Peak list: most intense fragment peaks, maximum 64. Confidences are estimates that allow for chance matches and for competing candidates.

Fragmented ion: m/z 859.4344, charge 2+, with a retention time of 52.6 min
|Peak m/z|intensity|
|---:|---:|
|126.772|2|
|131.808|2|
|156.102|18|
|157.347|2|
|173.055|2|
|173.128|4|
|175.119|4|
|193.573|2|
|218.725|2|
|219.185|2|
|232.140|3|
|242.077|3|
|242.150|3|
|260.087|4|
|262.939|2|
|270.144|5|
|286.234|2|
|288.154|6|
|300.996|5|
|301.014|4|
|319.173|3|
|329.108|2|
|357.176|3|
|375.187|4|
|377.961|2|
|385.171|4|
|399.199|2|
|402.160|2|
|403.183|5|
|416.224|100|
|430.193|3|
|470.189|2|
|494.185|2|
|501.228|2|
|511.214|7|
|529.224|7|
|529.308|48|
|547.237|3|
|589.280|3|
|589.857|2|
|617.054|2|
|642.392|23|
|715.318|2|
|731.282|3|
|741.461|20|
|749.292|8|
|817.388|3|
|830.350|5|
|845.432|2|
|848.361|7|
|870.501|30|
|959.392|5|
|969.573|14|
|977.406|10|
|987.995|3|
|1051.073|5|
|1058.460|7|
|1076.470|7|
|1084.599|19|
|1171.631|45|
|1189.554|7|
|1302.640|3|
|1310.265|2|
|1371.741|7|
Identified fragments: 175.119 y1 +R; 232.140 y2 +G; 319.173 y3 +S; 416.224 y4 +P; 529.308 y5 +L; 642.392 y6 +I; 741.461 y7 +V; 870.501 y8 +E; 969.573 y9 +V; 1084.599 y10 +D; 1171.631 y11 +S; 1371.741 y12 +K[Lactyl]; 173.055 b2 +DG; 260.087 b3 +S; 547.237 b5 +SK[Lactyl]; 749.292 b7 +SD; 848.361 b8 +V; 977.406 b9 +E; 1076.470 b10 +V; 1189.554 b11 +I; 1302.640 b12 +L; 399.199 y4-NH3; 242.077 b3-H2O; 329.108 b4-H2O; 529.224 b5-H2O; 731.282 b7-H2O; 830.350 b8-H2O; 959.392 b9-H2O; 1058.460 b10-H2O; 270.144 internal SK[Lactyl]-H2O; 288.154 internal SK[Lactyl]; 357.176 internal SSK[Lactyl]-H2O; 375.187 internal SSK[Lactyl]; 385.171 internal K[Lactyl]SD-H2O; 403.183 internal K[Lactyl]SD
Top hit: DGSSK[Lactyl]SDVEVILPSGR
Match probability: 0.90
Calculated mass: 1716.8530 Da
Backbone bonds with an ion: 14 of 15

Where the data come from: Sample: Frankliniella sp. BIOUG14947-G11. Whole thrips ground in liquid nitrogen, urea lysis, TCA precipitation, trypsin digestion, anti-L-lactyllysine antibody immunoaffinity enrichment; nanoLC reversed-phase C18, 60 min gradient, Orbitrap data-dependent MS/MS (HCD). Experimental condition: material: whole insect; extract: anti-lactyllysine immunoaffinity enrichment. The peptides come from proteins digested with trypsin. MS/MS on Q Exactive HF, fragmentation by HCD.